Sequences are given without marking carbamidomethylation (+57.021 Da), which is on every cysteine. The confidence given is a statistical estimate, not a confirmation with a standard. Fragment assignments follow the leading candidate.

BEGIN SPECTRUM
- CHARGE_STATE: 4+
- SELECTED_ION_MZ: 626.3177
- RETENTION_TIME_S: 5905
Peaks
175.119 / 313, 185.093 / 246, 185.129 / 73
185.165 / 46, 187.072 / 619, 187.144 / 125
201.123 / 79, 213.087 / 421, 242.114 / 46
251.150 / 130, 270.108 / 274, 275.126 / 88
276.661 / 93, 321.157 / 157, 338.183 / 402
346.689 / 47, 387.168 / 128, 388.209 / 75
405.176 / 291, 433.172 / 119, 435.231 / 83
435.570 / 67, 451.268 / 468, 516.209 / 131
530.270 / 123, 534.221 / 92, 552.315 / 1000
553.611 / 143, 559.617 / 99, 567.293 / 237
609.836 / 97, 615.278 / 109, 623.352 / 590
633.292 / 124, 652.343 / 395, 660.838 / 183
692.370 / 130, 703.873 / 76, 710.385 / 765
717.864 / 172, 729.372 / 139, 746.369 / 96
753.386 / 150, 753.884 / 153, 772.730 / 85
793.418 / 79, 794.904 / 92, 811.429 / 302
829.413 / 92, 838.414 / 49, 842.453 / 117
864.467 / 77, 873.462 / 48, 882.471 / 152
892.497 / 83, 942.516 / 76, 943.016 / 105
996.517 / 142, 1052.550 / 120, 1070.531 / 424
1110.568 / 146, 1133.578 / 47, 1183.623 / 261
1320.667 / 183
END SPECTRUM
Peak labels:
m/z 552.315: y4
m/z 710.385: y6
m/z 187.072: b2
m/z 623.352: y5
m/z 451.268: y3
m/z 1070.531: y10
m/z 213.087: int. DP
m/z 338.183: y2
m/z 175.119: y1
m/z 811.429: y7
m/z 270.108: int. PDG
m/z 1183.623: y11
m/z 185.093: int. DP-CO
m/z 660.838: y12++
m/z 1320.667: y12
m/z 321.157: y2-NH3
m/z 882.471: y8
m/z 729.372: y13++
m/z 251.150: int. LH
m/z 692.370: y6-H2O
m/z 633.292: int. PDGYTV
m/z 1052.550: y19++
m/z 433.172: int. PDGY
m/z 842.453: y15++
m/z 943.016: y17++ isotope
m/z 276.661: y4++
m/z 534.221: int. PDGYT
m/z 275.126: int. HH
m/z 772.730: y21+++
m/z 201.123: int. TV
m/z 793.418: y7-H2O
m/z 864.467: y8-H2O
m/z 942.516: y17++
m/z 388.209: int. LHH
m/z 346.689: y6-H2O++
Candidates, best first:
1. ADPDGYTVLLHHIGMATSATLYR, probability 0.99
PTMs: none; Chemical formula: C111H172N30O34S; Calculated monoisotopic mass: 2501.2373 Da; Precursor error: +1.8 ppm; Matched intensity: 71%; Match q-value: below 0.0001; Protein match: Uncharacterized protein UPF0065 (Pden_4404, A1BAC4); Location: 81-103; Taxon: Paracoccus denitrificans

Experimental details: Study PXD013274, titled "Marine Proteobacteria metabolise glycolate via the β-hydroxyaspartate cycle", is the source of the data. The material is from Paracoccus denitrificans PD1222. The protein sample was treated with trypsin for digestion. The mass spectrometer used for acquisition was Q Exactive.